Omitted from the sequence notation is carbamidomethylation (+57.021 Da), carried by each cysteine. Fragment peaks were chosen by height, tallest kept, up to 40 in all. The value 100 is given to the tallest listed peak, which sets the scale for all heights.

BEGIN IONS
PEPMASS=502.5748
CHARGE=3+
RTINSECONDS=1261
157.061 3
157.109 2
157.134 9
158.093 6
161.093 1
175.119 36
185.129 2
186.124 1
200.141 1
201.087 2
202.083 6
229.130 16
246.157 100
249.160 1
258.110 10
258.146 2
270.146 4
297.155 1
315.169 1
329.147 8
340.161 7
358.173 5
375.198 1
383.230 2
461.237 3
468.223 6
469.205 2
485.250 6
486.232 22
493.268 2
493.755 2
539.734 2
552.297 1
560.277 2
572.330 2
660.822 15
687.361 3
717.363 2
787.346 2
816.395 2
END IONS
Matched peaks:
- b2, 202.083
- y2-H2O, 258.146
- b3-H2O, 297.155
- b3, 315.169
- y8^2+, 539.734
- y6, 787.346
Best match: SNLLYQHMNEEK - 90%
Mass error: +3.0 ppm | Matched intensity: 5% | Cleavages seen: 4 of 11 | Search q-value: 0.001 | Precursor neutral mass: 1504.703 Da

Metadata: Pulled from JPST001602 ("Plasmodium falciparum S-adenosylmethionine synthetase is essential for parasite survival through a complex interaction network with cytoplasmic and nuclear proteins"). Sample conditions: organism: Plasmodium falciparum; strain: NF54; extract: streptavidin pull-down of biotinylated proteins; method: nanoLC-MS/MS Orbitrap Exploris 480 DDA positive mode. enzyme=trypsin. Dissociation method: HCD.